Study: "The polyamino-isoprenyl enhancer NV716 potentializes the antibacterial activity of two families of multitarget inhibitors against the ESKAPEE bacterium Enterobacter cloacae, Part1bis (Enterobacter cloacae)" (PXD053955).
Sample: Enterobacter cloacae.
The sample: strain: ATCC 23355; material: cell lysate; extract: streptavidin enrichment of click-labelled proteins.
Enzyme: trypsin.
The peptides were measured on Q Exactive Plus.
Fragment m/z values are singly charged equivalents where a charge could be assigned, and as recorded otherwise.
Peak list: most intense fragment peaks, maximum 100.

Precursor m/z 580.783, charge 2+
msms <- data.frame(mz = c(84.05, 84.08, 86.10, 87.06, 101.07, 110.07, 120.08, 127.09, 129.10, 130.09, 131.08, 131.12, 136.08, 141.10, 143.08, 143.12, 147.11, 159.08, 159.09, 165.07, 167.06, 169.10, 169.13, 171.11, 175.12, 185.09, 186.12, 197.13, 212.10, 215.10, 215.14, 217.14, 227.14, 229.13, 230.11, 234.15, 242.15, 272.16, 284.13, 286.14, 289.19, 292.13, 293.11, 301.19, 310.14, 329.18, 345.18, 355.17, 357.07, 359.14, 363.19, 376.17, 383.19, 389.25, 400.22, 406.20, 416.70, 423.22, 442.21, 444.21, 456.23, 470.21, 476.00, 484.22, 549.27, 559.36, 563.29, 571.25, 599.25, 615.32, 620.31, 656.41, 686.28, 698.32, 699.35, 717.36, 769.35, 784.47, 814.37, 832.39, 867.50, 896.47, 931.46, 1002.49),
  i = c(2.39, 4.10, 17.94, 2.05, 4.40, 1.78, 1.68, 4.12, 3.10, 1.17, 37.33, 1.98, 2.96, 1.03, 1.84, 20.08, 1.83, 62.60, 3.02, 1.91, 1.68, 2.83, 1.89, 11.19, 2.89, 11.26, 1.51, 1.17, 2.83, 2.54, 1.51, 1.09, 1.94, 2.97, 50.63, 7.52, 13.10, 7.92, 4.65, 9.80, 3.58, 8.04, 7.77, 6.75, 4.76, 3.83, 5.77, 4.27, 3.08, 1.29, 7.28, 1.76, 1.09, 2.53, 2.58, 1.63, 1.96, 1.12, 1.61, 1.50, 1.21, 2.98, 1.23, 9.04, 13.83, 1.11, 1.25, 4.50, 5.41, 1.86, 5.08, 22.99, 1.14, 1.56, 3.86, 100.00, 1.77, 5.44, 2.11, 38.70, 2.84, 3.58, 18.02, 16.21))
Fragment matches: y1 +K = 147.11; y2 +S = 234.15; y3 +E = 363.19; y4 +W = 549.27; y5 +A = 620.31; y6 +P = 717.36; y7 +D = 832.39; y7(2+) = 416.70; y8 +V = 931.46; y9 +A = 1002.49; b2 +SA = 159.08; b3 +A = 230.11; b4 +V = 329.18; b5 +D = 444.21; y1-18 = 129.10; y1-17 = 130.09; y3-18 = 345.18; y6-18 = 699.35; y7-18 = 814.37; b3-18 = 212.10; a2 = 131.08; a4 = 301.19; internal PA-28 = 141.10; internal AA = 143.08; internal AV-28 = 143.12; internal PA = 169.10; internal AV = 171.11; internal VD = 215.10; internal AAV = 242.15; internal DPA = 284.13; internal AVD = 286.14; internal AVDP = 383.19; internal DPAW = 470.21; internal PAWE = 484.22; internal PAWES = 571.25; imm E-18 = 84.05; imm K-17 = 84.08; imm W = 159.09
Putative peptide: SAAVDPAWESK (almost certain)
Modified residues: none; Chemical formula: C51H77N13O18; Calculated mass: 1159.5510 Da; Cleavages seen: 9 of 10; Neutral mass: 1159.551 Da; Peptide ends: one end was not made by the enzyme; Stretches of unproven order: S1-A2